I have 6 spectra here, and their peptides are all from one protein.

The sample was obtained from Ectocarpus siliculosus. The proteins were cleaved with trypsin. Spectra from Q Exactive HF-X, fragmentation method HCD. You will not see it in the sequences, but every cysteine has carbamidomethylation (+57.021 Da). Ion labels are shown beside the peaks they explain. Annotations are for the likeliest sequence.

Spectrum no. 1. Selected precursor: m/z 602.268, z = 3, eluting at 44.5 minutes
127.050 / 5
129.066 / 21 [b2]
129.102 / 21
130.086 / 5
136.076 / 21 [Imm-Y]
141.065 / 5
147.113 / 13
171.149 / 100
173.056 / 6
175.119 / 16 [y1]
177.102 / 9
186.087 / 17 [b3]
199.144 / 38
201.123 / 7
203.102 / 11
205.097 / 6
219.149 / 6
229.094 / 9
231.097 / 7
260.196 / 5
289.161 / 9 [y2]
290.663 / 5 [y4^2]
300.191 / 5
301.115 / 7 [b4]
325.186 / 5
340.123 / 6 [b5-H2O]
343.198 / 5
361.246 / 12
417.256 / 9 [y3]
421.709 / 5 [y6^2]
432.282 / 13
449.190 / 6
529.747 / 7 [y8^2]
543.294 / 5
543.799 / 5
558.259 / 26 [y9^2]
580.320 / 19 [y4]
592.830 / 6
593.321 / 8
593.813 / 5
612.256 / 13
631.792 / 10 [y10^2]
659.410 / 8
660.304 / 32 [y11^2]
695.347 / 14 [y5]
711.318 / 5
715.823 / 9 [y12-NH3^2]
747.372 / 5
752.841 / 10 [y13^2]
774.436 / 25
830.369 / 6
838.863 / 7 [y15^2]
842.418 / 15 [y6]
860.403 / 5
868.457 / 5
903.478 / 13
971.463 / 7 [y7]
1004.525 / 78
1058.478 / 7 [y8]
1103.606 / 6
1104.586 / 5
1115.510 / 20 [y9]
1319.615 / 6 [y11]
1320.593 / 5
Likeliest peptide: GAGDGQGFGSEFDYKNR
Estimated confidence: 0.99
Alternatives: none in contention

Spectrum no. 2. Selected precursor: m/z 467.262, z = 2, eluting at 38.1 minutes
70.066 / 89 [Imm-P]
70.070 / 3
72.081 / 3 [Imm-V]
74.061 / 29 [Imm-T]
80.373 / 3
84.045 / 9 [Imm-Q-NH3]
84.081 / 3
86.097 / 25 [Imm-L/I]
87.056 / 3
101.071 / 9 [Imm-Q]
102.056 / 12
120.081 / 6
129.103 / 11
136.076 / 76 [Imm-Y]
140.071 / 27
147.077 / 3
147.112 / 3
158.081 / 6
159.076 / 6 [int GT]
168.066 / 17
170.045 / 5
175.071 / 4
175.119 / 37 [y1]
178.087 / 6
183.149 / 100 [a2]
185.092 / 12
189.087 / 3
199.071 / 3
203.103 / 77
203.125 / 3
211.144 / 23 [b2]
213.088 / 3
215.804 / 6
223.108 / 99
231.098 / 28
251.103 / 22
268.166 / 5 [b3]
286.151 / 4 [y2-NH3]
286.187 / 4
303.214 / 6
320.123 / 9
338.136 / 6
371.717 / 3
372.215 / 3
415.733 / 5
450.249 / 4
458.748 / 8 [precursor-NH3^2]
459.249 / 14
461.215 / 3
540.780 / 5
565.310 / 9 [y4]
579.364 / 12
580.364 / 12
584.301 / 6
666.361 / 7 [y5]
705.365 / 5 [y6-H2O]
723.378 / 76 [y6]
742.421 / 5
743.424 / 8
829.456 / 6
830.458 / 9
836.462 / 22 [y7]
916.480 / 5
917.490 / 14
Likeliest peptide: PLGTVYQR
Estimated confidence: 0.98
Alternatives: none in contention

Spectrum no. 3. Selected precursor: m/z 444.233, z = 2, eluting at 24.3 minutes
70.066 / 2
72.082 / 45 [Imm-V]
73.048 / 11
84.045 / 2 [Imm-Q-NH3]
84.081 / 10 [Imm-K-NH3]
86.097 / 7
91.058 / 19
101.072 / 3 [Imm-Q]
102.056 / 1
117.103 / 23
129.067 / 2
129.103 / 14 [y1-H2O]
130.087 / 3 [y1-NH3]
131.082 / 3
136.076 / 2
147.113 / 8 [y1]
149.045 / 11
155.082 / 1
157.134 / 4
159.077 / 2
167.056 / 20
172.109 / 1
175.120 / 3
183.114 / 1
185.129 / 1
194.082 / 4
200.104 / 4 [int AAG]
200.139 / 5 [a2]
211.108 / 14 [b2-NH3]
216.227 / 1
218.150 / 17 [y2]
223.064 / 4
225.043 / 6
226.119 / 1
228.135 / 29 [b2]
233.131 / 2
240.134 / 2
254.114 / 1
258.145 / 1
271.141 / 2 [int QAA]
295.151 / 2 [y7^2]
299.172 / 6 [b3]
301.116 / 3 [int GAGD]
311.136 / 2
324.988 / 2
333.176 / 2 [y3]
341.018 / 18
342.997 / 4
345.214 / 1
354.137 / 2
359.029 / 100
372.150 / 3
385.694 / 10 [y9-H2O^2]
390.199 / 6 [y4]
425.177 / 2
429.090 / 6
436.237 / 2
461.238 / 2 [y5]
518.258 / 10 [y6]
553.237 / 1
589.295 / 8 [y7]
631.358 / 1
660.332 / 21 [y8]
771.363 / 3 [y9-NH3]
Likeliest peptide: VQAAGAGDAK
Estimated confidence: 0.99
Alternatives: none in contention

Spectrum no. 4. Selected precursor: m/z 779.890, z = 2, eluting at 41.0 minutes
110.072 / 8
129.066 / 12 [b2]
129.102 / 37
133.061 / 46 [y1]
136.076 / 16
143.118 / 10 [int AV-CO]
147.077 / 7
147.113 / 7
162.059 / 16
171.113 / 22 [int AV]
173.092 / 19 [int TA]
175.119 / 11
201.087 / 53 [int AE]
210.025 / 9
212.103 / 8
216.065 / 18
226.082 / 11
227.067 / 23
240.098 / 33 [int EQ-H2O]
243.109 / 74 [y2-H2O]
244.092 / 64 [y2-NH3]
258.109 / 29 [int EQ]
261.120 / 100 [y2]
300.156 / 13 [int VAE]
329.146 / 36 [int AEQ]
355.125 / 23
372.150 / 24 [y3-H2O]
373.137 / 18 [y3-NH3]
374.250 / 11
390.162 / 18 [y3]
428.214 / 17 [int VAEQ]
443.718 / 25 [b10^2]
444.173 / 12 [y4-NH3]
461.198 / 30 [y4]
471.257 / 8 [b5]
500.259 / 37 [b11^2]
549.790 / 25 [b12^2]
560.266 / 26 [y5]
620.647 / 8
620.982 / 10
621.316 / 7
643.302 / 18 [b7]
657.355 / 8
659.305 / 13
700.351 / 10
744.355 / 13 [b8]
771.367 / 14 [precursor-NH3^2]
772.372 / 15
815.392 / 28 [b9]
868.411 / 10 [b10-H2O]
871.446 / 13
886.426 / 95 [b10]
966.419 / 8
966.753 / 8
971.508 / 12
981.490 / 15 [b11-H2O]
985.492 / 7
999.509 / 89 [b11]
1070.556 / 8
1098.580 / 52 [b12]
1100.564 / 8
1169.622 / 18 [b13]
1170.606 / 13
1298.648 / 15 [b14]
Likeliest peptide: GAVDKGDTAAIVAEQN
Estimated confidence: 0.99
Alternatives: none in contention

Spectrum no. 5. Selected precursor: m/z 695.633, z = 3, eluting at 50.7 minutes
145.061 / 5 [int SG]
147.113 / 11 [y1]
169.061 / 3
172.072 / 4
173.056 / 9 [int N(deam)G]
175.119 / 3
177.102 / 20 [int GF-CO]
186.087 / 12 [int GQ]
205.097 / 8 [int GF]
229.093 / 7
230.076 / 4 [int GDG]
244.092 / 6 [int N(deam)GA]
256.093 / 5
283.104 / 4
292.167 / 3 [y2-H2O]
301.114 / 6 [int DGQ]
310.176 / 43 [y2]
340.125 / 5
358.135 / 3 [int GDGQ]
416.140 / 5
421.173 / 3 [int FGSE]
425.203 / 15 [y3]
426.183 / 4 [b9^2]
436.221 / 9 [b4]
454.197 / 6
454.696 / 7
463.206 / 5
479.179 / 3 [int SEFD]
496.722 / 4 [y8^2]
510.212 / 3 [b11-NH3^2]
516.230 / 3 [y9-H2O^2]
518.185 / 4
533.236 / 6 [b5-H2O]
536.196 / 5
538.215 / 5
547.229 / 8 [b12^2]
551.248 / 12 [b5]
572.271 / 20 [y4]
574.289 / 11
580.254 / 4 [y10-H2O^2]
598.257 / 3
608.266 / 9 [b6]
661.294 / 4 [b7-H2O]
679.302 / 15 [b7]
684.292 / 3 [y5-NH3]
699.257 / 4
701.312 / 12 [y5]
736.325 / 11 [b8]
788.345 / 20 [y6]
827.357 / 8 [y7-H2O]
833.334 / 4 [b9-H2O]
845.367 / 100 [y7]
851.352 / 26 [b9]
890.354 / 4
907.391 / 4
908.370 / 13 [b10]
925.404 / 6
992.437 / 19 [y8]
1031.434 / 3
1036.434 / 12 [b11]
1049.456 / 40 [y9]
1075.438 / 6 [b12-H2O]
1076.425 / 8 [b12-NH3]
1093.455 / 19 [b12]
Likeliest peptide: KSGYN(deam)GAGDGQGFGSEFDYK
Estimated confidence: 0.98
Alternatives: none in contention

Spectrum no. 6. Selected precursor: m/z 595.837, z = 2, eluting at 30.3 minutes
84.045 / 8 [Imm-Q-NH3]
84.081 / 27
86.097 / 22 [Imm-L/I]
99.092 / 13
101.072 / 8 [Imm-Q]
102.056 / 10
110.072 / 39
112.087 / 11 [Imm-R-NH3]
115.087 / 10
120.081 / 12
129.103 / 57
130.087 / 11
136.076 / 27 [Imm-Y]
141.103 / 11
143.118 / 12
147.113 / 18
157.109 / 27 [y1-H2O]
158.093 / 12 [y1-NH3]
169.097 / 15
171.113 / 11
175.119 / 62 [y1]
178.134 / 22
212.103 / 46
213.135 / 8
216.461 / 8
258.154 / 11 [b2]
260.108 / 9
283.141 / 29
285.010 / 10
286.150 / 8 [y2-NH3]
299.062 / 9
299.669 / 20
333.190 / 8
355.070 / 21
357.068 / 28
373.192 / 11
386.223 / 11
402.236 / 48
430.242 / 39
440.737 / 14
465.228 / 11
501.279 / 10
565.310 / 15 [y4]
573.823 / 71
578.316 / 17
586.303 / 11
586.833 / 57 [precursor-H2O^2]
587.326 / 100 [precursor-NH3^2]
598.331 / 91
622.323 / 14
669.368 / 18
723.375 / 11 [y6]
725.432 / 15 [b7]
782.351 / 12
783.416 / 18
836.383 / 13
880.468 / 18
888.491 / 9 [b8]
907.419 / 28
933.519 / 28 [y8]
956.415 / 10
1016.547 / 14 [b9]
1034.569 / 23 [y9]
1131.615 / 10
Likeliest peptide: RTPLGTVYQR
Estimated confidence: 0.99
Alternatives: none in contention

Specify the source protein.
Imm downregulated 23 (Esi_0085_0010, D7G7Q2).

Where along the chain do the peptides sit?
GAVDKGDTAAIVAEQN (94-109), VQAAGAGDAK (137-146), KSGYNGAGDGQGFGSEFDYK (162-181), GAGDGQGFGSEFDYKNR (167-183), RTPLGTVYQR (183-192), PLGTVYQR (185-192).

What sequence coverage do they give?
Together they cover 57 out of 192 residues (30%).